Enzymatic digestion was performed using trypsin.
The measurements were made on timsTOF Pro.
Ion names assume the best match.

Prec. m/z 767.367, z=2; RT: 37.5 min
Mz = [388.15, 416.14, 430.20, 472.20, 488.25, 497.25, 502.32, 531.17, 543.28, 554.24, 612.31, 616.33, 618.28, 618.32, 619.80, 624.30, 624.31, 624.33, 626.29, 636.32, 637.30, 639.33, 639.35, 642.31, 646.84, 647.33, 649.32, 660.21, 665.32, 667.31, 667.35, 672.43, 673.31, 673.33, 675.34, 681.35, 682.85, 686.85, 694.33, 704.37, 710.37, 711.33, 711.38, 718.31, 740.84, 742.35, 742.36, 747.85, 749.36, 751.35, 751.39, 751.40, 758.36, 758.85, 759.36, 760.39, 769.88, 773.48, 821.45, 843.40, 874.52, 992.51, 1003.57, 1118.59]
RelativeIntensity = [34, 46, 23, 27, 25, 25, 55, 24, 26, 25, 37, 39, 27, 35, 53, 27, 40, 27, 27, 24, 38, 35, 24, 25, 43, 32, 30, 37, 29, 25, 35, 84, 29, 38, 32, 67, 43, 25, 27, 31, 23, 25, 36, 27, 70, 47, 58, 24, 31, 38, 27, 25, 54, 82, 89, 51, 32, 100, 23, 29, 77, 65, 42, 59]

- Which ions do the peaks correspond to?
  502.32 = y4, 672.43 = y6, 773.48 = y7, 874.52 = y8, 1003.57 = y9, 1118.59 = y10, 624.33 = y11++, 681.35 = y12++, 416.14 = b4, 531.17 = b5, 660.21 = b6, 758.36 = prec-H2O++, 758.85 = prec-NH3++, 759.36 = prec-NH3++ 13C

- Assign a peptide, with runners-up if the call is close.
  GDNEDETTGIEIIK
Estimated probability: 0.99
Could also be: -

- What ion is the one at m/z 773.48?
  At m/z 773.48: y7, corresponding to the last 7 residues (TGIEIIK), charge 1+.

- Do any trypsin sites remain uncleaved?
  No.

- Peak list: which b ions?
  b4, b5 and b6.

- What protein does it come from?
  Chaperonin GroEL (groL, A0AA95HUB2), residues 431 to 444.